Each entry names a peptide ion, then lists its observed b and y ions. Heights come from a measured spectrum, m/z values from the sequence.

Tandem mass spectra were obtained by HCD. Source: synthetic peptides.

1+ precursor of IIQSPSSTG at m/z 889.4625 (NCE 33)
	177.087, 30 "y2"
	227.175, 150 "b2"
	264.119, 80 "y3"
	351.151, 40 "y4"
	355.234, 250 "b3"
	442.266, 110 "b4"
	448.204, 1000 "y5"
	535.236, 330 "y6"
	626.351, 20 "b6"
	663.294, 50 "y7"
	814.430, 10 "b8"

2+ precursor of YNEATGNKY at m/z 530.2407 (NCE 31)
	182.081, 260 "y1"
	278.114, 1000 "b2"
	291.648, 20 "y5^2+"
	310.176, 250 "y2"
	407.156, 320 "b3"
	424.219, 90 "y3"
	439.704, 30 "b8^2+"
	448.709, 30 "y8^2+"
	478.193, 70 "b4"
	481.241, 350 "y4"
	579.241, 30 "b5"
	582.288, 670 "y5"
	653.325, 530 "y6"
	750.305, 10 "b7"
	782.368, 590 "y7"
	878.400, 30 "b8"
	896.411, 360 "y8"

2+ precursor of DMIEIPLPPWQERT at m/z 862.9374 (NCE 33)
	247.075, 330 "b2"
	276.167, 20 "y2"
	360.159, 380 "b3"
	405.209, 10 "y3"
	457.230, 230 "y7^2+"
	489.201, 460 "b4"
	533.268, 10 "y4"
	562.298, 20 "y9^2+"
	602.285, 40 "b5"
	618.840, 10 "y10^2+"
	699.338, 30 "b6"
	812.422, 10 "b7"
	816.400, 30 "y6"
	913.453, 350 "y7"
	1026.537, 30 "y8"
	1123.589, 1000 "y9"
	1236.674, 50 "y10"
	1365.716, 20 "y11"

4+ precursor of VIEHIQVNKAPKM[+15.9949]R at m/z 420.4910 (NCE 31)
	175.119, 250 "y1"
	213.160, 120 "b2"
	240.134, 20 "b4^2+"
	274.155, 260 "y4^2+"
	309.673, 160 "y5^2+"
	322.154, 20 "y2"
	360.706, 10 "b6^2+"
	373.721, 70 "y6^2+"
	400.901, 30 "y10^3+"
	430.742, 130 "y7^2+"
	446.587, 730 "y11^3+"
	450.249, 60 "y3"
	479.261, 60 "b4"
	480.276, 190 "y8^2+"
	489.601, 570 "y12^3+"
	502.282, 30 "b13^3+"
	527.296, 1000 "y13^3+"
	544.306, 300 "y9^2+"
	547.302, 900 "y4"
	600.848, 470 "y10^2+"
	618.339, 260 "y5"
	669.377, 250 "y11^2+"
	720.404, 100 "b6"
	733.898, 80 "y12^2+"
	746.434, 40 "y6"
	860.477, 40 "y7"
	959.545, 30 "y8"

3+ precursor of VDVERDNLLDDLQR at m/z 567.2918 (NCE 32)
	175.119, 130 "y1"
	215.103, 240 "b2"
	303.178, 70 "y2"
	314.171, 10 "b3"
	380.203, 20 "y6^2+"
	414.696, 80 "b7^2+"
	416.262, 340 "y3"
	471.238, 50 "b8^2+"
	531.289, 360 "y4"
	599.315, 10 "b5"
	629.331, 100 "y10^2+"
	646.315, 930 "y5"
	693.852, 230 "y11^2+"
	714.342, 30 "b6"
	743.386, 860 "y12^2+"
	759.400, 400 "y6"
	800.900, 1000 "y13^2+"
	828.385, 390 "b7"
	872.484, 30 "y7"
	941.469, 310 "b8"
	986.527, 20 "y8"
	1054.553, 10 "b9"
	1101.553, 20 "y9"

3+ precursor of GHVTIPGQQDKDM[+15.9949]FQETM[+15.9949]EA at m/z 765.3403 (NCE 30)
	195.088, 1000 "b2"
	219.098, 133 "y2"
	294.156, 773 "b3"
	303.174, 27 "b6^2+"
	366.133, 427 "y3"
	395.204, 560 "b4"
	395.714, 53 "b8^2+"
	459.743, 27 "b9^2+"
	467.181, 213 "y4"
	508.288, 840 "b5"
	596.223, 27 "y5"
	605.341, 27 "b6"
	638.818, 53 "b12^2+"
	662.362, 53 "b7"
	712.335, 200 "b13^2+"
	724.282, 27 "y6"
	785.870, 147 "b14^2+"
	790.421, 80 "b8"
	849.899, 160 "b15^2+"
	893.867, 27 "y15^2+"
	914.420, 107 "b16^2+"
	918.479, 40 "b9"
	964.944, 67 "b17^2+"
	1033.506, 27 "b10"
	1038.462, 27 "b18^2+"
	1504.593, 27 "y12"

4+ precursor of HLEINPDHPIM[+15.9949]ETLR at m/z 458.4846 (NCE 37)
	175.119, 530 "y1"
	251.150, 1000 "b2"
	288.203, 169 "y2"
	380.193, 687 "b3"
	389.251, 301 "y3"
	438.236, 145 "y7^2+"
	478.733, 36 "b8^2+"
	493.277, 337 "b4"
	506.766, 145 "y8^2+"
	518.293, 241 "y4"
	564.279, 36 "y9^2+"
	565.291, 36 "y14^3+"
	607.320, 72 "b5"
	612.806, 84 "y10^2+"
	665.329, 133 "y5"
	778.413, 60 "y6"
	875.466, 398 "y7"
	1012.524, 48 "y8"